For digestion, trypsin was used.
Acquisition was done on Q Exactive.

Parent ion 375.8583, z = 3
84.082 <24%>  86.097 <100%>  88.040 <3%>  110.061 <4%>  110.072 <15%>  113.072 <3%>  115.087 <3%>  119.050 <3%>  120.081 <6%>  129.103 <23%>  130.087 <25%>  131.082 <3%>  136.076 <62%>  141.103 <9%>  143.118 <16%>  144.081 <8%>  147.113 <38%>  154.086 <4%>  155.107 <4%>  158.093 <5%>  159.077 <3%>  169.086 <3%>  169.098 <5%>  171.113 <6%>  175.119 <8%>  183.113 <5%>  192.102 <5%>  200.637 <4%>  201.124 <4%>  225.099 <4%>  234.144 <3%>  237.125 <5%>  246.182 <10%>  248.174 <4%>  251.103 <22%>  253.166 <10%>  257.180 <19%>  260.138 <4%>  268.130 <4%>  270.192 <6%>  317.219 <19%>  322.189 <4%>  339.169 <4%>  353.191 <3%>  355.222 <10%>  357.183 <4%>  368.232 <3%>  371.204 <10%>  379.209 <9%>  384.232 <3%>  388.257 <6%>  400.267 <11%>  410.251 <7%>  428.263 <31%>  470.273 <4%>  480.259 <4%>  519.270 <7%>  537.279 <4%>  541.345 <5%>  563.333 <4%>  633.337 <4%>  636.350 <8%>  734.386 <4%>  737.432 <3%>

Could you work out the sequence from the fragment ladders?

Precursor at m/z 375.8583 and 3+, hence neutral mass 1124.553 Da.

Stepping through the y ions from the C-terminus, beginning from water plus a proton (19.018):
y1 147.113: +128.095 = K
y2 234.144: +87.031 = S
y3 371.204: +137.060 = H
y4 470.273: +99.069 = V
y5 633.337: +163.064 = Y
y6 734.386: +101.049 = T
Taking the last y ion from MH+ leaves 391.17 = a stretch that the mass alone does not identify

Together the steps give <391.17>TYVHSK, with each open stretch written as its mass.

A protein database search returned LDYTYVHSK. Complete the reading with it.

391.17 Da is LDY, whose residues add up to 391.174.
Calculated mass 1124.550 Da; observed 1124.553 Da.

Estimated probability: 0.99
Peak assignments:
y1: 147.113
y2: 234.144
y3: 371.204
y4: 470.273
y5: 633.337
y6: 734.386
y1-H2O: 129.103
y1-NH3: 130.087
y3-H2O: 353.191
a2: 201.124
internal HS: 225.099
imm(K-NH3): 84.082
imm(L/I): 86.097
imm(D): 88.040
imm(H): 110.072
imm(Y): 136.076